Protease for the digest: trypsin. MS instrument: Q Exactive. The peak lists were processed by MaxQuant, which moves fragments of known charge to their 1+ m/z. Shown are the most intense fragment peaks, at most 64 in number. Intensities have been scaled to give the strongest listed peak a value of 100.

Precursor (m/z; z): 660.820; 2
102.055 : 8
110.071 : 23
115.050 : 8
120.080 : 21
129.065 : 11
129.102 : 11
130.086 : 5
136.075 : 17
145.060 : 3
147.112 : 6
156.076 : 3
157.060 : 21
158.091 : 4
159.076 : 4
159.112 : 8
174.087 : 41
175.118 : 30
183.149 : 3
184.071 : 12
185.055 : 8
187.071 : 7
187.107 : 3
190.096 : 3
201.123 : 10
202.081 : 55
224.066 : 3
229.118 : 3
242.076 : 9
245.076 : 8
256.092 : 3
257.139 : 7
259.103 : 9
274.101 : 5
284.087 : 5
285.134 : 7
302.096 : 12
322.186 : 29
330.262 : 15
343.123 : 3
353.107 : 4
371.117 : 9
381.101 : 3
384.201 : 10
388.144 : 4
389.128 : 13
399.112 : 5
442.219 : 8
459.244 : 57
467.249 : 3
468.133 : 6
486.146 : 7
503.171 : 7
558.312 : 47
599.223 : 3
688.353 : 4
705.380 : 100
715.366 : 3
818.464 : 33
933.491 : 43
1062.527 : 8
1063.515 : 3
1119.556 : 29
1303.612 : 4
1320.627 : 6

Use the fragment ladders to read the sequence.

The precursor has m/z 660.820 and charge 2+, which gives a neutral mass of 1319.625 Da.

y ladder, read from the C-terminal end, beginning with water plus a proton (19.018):
y1 175.118: +156.100 = R
y2 322.186: +147.068 = F
y3 459.244: +137.058 = H
y4 558.312: +99.068 = V
y5 705.380: +147.068 = F
y6 818.464: +113.084 = L/I
y7 933.491: +115.027 = D
y8 1062.527: +129.036 = E
y9 1119.556: +57.029 = G
Last y -> MH+ (whole peptide): 201.08 = perhaps N + S (order unknown)

In the b series, reading runs from the N-terminus and begins at a proton (1.007):
b2 202.081: +201.074 = perhaps N + S (order unknown)
b3 259.103: +57.022 = G
b4 388.144: +129.041 = E
b5 503.171: +115.027 = D

Partial sequence: <201.074>GEDLFVHFR. Read L as L or I.

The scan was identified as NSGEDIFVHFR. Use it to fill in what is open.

NS accounts for the 201.074 gap (calc. 201.075).
Calculated mass 1319.626 Da; observed 1319.625 Da.

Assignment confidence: 99%
Ions assigned:
175.118	y1
322.186	y2
459.244	y3
558.312	y4
705.380	y5
818.464	y6
933.491	y7
467.249	y7²⁺
1062.527	y8
1119.556	y9
202.081	b2
259.103	b3
388.144	b4
503.171	b5
158.091	y1-NH3
442.219	y3-NH3
688.353	y5-NH3
184.071	b2-H2O
185.055	b2-NH3
242.076	b3-NH3
371.117	b4-NH3
486.146	b5-NH3
599.223	b6-NH3
174.087	a2
1320.627	precursor
145.060	int SG
159.076	int GE-CO
187.071	int GE
201.123	int DI-CO
229.118	int DI
245.076	int ED
256.092	int SGE-H2O
257.139	int HF-CO
274.101	int SGE
284.087	int GED-H2O
285.134	int HF
302.096	int GED
384.201	int FVH
389.128	int SGED
102.055	immonium E
110.071	immonium H
120.080	immonium F